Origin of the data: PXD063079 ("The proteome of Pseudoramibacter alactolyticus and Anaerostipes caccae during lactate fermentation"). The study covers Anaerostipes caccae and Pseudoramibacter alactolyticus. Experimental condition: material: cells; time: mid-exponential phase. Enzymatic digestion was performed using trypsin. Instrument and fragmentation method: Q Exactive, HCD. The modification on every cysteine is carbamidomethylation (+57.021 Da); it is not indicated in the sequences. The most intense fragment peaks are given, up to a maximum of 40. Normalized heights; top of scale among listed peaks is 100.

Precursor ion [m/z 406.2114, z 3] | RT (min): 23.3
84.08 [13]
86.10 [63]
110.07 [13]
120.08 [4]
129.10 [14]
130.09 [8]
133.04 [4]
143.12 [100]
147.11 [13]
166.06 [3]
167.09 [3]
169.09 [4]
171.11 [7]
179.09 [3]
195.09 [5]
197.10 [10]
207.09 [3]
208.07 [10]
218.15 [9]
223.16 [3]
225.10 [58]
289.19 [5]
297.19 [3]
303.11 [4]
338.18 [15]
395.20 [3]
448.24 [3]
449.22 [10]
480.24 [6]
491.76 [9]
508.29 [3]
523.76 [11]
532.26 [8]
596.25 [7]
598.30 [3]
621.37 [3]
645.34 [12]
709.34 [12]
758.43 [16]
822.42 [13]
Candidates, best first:
1. GISHILM[+15.9949]CAAK, 99%
PTMs: oxidation on M7 | Formula: C51H89N15O15S2 | Monoisotopic mass: 1215.6104 Da | Bonds covered: 9 of 10 | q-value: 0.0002 | Protein: Electron transfer flavoprotein small subunit (etfB, B0MCQ5) | Protein positions: 96-106 | Observed mass: 1215.612 Da | Order taken from the database: G1-I2
Identified fragments: 143.12 -> a2, 86.10 -> L/I immonium, 225.10 -> internal-SH, 758.43 -> y7-CH4SO, 338.18 -> internal-ISH, 129.10 -> y1-H2O, 147.11 -> y1, 110.07 -> H immonium, 822.42 -> y7, 84.08 -> K-NH3 immonium, 645.34 -> y6-CH4SO, 709.34 -> y6, 523.76 -> y9²⁺, 449.22 -> y4, 197.10 -> internal-SH-CO, 218.15 -> y2, 491.76 -> y9-CH4SO²⁺, 130.09 -> y1-NH3, 532.26 -> y5-CH4SO, 596.25 -> y5, 171.11 -> b2, 480.24 -> y8²⁺, 289.19 -> y3, 133.04 -> C(cam) immonium, 303.11 -> internal-CAA, 508.29 -> b5, 448.24 -> y8-CH4SO²⁺, 207.09 -> internal-SH-H2O, 395.20 -> b4, 621.37 -> b6